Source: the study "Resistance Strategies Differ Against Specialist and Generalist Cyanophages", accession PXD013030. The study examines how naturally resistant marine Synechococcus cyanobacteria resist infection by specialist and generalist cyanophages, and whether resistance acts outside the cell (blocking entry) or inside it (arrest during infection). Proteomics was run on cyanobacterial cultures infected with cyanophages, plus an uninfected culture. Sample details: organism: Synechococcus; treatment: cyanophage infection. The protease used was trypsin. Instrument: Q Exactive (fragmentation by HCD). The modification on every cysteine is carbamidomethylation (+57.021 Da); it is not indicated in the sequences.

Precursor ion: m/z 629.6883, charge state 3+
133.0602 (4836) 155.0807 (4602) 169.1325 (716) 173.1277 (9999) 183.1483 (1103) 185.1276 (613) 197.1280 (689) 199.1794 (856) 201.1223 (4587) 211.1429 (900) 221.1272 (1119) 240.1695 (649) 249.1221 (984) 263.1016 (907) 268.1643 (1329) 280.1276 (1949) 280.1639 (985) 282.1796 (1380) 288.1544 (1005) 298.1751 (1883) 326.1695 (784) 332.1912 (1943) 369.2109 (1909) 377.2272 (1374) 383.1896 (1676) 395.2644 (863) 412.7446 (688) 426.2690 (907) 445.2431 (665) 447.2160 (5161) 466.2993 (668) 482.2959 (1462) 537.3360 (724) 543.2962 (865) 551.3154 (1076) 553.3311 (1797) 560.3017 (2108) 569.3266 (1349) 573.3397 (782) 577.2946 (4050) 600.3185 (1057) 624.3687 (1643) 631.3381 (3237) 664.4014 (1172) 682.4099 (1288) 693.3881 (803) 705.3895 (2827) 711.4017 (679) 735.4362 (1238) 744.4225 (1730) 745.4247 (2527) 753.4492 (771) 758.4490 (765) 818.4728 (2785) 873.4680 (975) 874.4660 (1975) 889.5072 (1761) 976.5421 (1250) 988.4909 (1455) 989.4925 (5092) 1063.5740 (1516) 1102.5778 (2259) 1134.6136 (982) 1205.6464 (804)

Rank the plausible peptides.
* TVSPLALAASSAIKPVTFN - 99%

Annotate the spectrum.
133.0602 [y1], 280.1276 [y2], 577.2946 [y5], 705.3895 [y6], 818.4728 [y7], 889.5072 [y8], 976.5421 [y9], 1063.5740 [y10], 1134.6136 [y11], 1205.6464 [y12], 201.1223 [b2], 288.1544 [b3], 569.3266 [b6], 682.4099 [b7], 753.4492 [b8], 263.1016 [y2-NH3], 551.3154 [b6-H2O], 664.4014 [b7-H2O], 735.4362 [b8-H2O], 745.4247 [b16-NH3++], 173.1277 [a2], 169.1325 [internal-PV-CO], 183.1483 [internal-PL-CO], 185.1276 [internal-LA], 197.1280 [internal-PV], 211.1429 [internal-PL], 221.1272 [internal-TF-CO], 249.1221 [internal-TF], 280.1639 [internal-SPL-H2O], 282.1796 [internal-PLA], 298.1751 [internal-SPL], 369.2109 [internal-SPLA], 395.2644 [internal-PLAL], 426.2690 [internal-KPVT], 445.2431 [internal-PVTF], 466.2993 [internal-PLALA], 537.3360 [internal-PLALAA]

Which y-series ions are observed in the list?
y1, y2, y5, y6, y7, y8, y9, y10, y11 and y12.

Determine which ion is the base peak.
Ion a2 is the peak at m/z 173.1277: the first 2 residues (TV), charge 1+, minus CO.

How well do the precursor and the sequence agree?
Theoretical m/z = 629.6910, thus error = -4.4 ppm.